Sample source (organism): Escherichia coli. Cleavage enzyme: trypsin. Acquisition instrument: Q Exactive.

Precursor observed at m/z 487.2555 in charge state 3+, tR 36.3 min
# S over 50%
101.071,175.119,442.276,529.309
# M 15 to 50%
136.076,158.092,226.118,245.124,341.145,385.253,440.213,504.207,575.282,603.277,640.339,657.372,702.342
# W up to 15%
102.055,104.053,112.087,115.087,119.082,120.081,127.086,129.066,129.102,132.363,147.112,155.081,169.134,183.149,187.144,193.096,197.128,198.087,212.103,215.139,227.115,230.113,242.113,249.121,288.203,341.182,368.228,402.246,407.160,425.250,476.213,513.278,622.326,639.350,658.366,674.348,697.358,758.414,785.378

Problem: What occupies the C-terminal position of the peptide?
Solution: R, that is, arginine.

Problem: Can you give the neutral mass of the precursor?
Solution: 1458.745 Da, i.e. (m/z − 1.00728) × 3.

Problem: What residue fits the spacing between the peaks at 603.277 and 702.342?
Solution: Delta = 99.065; match: valine (V) (residue mass 99.068).

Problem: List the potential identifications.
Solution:
- VPQDYVTQSGPLR, probability 0.99

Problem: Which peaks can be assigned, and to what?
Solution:
Imm-Q: 101.07
Imm-R-NH3: 112.09
internal-GP-CO: 127.09
Imm-Y: 136.08
internal-GP: 155.08
y1-NH3: 158.09
a2: 169.13
y1: 175.12
b2: 197.13
internal-TQ-H2O: 212.10
internal-PQ: 226.12
internal-TQ: 230.11
internal-SGP: 242.11
y2: 288.20
internal-PQD: 341.15
y3-NH3: 368.23
y3: 385.25
y4-NH3: 425.25
b4: 440.21
y4: 442.28
internal-PQDY: 504.21
y5: 529.31
a5: 575.28
b5: 603.28
y6-NH3: 640.34
y6: 657.37
a6: 674.35
b6: 702.34
y7: 758.41
b7-H2O: 785.38

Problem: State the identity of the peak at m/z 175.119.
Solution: Peak m/z 175.119 -> y1: the last residue (R), charge 1+.